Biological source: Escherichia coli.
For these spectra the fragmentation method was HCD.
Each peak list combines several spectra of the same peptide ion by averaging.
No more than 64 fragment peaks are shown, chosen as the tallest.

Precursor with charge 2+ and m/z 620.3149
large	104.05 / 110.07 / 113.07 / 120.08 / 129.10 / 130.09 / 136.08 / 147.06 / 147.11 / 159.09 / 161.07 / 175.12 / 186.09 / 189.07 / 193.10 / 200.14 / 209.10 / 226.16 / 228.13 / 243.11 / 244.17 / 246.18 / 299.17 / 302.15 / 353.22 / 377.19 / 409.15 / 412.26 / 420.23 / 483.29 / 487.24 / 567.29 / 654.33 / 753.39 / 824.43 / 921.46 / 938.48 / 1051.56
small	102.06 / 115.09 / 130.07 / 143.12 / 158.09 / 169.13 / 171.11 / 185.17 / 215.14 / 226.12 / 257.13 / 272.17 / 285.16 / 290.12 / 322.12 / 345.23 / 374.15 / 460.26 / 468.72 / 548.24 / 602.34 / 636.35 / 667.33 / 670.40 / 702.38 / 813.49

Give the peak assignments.
654.33,y5
938.48,y8
753.39,y6
120.08,F immonium
824.43,y7
189.07,b2
129.10,y1-H2O
161.07,a2
147.11,y1
228.13,int(IN)
420.23,y3
409.15,int(SFM(+43.01))
567.29,y4
246.18,y2
299.17,int(INA)
302.15,b3
130.09,y1-NH3
200.14,int(IN-CO)
921.46,y8-NH3
186.09,int(NA)
104.05,M immonium
1051.56,y9
487.24,b5
285.16,int(NAV)
143.12,int(AV-CO)
158.09,int(NA-CO)
322.12,int(FM(+43.01))
171.11,int(AV)

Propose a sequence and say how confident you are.
GMINAVSFM(+43.01)VK (prob. 99%)